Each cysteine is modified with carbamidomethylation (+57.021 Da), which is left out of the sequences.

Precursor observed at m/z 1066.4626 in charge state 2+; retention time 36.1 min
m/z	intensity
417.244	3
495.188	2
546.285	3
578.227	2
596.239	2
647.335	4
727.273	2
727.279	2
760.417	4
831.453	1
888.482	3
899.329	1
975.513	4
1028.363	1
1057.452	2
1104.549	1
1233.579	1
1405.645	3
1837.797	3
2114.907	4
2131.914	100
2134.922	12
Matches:
- YMAETMGDEESGAITEIER [99%]
Mods: none | Calculated mass: 2130.9086 Da | Error: +1.0 ppm | Explained intensity: 89% | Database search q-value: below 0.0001 | Taxon: Caulobacter vibrioides | Measured neutral mass: 2130.911 Da | Residues the ladder does not order: Y1-M2, A3-E4, G7-D8, I17-R19
Identified fragments: 417.244 y3; 546.285 y4; 647.335 y5; 760.417 y6; 831.453 y7; 888.482 y8; 975.513 y9; 1104.549 y10; 1233.579 y11; 1405.645 y13; 1837.797 y17; 495.188 b4; 596.239 b5; 727.279 b6; 899.329 b8; 1028.363 b9; 578.227 b5-H2O; 1057.452 precursor-H2O++; 2131.914 precursor

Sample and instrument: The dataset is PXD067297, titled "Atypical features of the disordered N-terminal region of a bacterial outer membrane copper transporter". Sample from Caulobacter vibrioides NA1000. Peptides were generated by digestion with trypsin. Tandem mass spectra were obtained on timsTOF Pro.